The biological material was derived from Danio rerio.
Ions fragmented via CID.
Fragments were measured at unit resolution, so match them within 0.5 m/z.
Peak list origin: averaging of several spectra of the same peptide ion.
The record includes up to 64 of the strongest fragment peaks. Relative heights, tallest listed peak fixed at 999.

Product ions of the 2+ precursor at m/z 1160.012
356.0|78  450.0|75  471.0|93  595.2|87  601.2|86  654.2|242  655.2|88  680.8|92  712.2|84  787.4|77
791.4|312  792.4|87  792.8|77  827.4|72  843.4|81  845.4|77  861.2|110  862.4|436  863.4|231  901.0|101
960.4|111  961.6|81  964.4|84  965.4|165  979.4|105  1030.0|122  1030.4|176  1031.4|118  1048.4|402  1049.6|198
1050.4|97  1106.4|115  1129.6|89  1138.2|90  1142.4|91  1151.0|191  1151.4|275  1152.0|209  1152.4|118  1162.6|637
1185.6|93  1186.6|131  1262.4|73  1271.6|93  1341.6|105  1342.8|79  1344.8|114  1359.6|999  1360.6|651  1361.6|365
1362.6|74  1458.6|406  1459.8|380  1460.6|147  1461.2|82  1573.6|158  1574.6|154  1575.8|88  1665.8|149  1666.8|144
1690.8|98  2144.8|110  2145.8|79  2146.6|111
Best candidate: MEIQEDDVPTLWAHGFC[Carbamidomethyl]DR
Estimated confidence: 99%
PTMs: carbamidomethylation on C17; Formula: C100H147N27O33S2; Calculated monoisotopic mass: 2318.0096 Da; Backbone bonds with an ion: 11 of 18
What each peak is:
b3-H2O 356.0
y3 450.0
y5 654.2
y5 iso1 655.2
y11²⁺ 680.8
y13²⁺ 787.4
y6 791.4
y6 iso1 792.4
b7-H2O 843.4
y7-NH3 845.4
b7 861.2
y7 862.4
y7 iso1 863.4
b8 960.4
b8 iso1 961.6
y16-H2O²⁺ 964.4
y17²⁺ 1030.0
y8 1048.4
y8 iso1 1049.6
precursor-H2O²⁺ 1151.0
y10 1262.4
b11 1271.6
y11-H2O 1341.6
y11 1359.6
y11 iso1 1360.6
y12 1458.6
y13 1573.6
y13 iso1 1574.6
b14 1665.8
b14 iso1 1666.8
b18 2144.8
b18 iso1 2145.8